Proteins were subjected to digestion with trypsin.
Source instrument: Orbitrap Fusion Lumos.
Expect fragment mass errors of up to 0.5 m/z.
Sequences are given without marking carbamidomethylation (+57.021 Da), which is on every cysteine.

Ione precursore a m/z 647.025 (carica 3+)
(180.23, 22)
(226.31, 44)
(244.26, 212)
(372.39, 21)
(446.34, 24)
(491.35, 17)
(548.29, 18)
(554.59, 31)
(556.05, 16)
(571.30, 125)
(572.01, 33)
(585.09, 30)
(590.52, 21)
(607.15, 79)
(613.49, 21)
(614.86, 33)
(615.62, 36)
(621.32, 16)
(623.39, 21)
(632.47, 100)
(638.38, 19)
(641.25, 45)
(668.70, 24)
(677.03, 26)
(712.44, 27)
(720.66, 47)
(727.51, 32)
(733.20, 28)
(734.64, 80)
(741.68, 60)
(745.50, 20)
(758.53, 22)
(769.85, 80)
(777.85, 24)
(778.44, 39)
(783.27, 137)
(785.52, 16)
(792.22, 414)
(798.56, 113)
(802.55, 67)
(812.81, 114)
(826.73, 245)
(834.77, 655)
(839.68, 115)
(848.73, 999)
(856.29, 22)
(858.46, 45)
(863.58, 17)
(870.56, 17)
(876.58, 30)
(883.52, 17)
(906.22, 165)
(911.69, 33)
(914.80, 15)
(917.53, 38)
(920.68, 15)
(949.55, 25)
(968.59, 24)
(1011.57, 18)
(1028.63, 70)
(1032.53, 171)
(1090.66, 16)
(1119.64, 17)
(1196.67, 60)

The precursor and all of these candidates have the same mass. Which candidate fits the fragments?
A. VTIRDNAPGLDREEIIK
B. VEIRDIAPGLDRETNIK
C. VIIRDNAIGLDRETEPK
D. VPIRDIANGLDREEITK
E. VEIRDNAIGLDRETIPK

Select E (VEIRDNAIGLDRETIPK). Matches among the b and y ions: 3 for A, 9 for B, 8 for C, 2 for D and 18 for E.

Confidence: very high
Interpreted peaks: y_2 at 244.26; y_6++ at 372.39; y_10++ or y_15+++ at 571.30; b_5 at 613.49; b_12++ at 677.03; y_13-H2O++ at 712.44; b_6 at 727.51; b_13++ at 741.68; b_14-H2O++ or b_14-NH3++ at 783.27; b_14++ at 792.22; b_7 at 798.56; b_15-H2O++ at 839.68; b_15++ at 848.73; y_7 at 858.46; b_9 at 968.59; y_9 at 1028.63; b_11 at 1196.67